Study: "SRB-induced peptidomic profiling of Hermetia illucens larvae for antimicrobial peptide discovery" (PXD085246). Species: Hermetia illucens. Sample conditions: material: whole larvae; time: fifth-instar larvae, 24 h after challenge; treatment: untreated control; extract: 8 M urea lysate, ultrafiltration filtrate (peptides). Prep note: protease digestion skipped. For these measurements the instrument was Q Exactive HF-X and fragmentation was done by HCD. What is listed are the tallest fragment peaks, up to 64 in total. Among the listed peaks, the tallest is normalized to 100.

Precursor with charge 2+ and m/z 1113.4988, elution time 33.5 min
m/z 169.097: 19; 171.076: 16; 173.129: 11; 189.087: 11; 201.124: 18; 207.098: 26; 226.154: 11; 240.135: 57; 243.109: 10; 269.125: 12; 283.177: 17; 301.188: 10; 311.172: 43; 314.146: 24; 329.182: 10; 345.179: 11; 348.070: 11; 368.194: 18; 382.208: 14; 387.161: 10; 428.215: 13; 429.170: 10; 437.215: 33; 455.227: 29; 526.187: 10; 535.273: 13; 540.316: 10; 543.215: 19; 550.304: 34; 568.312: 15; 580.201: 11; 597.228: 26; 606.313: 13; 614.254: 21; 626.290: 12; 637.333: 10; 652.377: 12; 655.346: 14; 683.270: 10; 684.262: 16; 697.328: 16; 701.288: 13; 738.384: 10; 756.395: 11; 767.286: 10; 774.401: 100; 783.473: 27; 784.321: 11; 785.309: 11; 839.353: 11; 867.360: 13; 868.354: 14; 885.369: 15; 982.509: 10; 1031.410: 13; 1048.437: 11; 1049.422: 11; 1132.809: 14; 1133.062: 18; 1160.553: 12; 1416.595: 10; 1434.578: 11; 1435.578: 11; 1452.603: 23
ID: NAQNDASTTYGSGGQPAAAGSIST
Probability: 90%
Modified residues: none
Calculated monoisotopic mass: 2224.9832 Da
Precursor error: -0.1 ppm
Explained intensity: 56%
Backbone bonds with an ion: 9 of 23
Organism: Hermetia illucens
Neutral mass: 2224.983 Da
Residues the ladder does not order: N1-Q3, N4-D5, T8-Y10, G11-Q15, P16-A17, A19-I22, S23-T24
Peak labels:
* 774.40 = y9+
* 240.14 = PAA internal
* 311.17 = PAAA internal
* 455.23 = PAAAGS internal
* 597.23 = b6-NH3+
* 207.10 = y2+
* 314.15 = b3+
* 1452.60 = b15+
* 614.25 = b6+
* 543.22 = b5+
* 368.19 = QPAA internal
* 684.26 = b7-NH3+
* 885.37 = b9-H2O+
* 606.31 = y7+
* 535.27 = y6+
* 701.29 = b7+
* 1160.55 = y14+
* 345.18 = GSIS internal
* 1435.58 = b15-NH3+
* 1048.44 = b10-H2O+
* 1049.42 = b10-NH3+
* 1434.58 = b15-H2O+
* 785.31 = b8-NH3+
* 784.32 = b8-H2O+
* 756.40 = y9-H2O+
* 189.09 = y2-H2O+
* 683.27 = b7-H2O+
* 429.17 = AQND internal
* 329.18 = AGSI internal
* 526.19 = b5-NH3+
* 243.11 = GGQ internal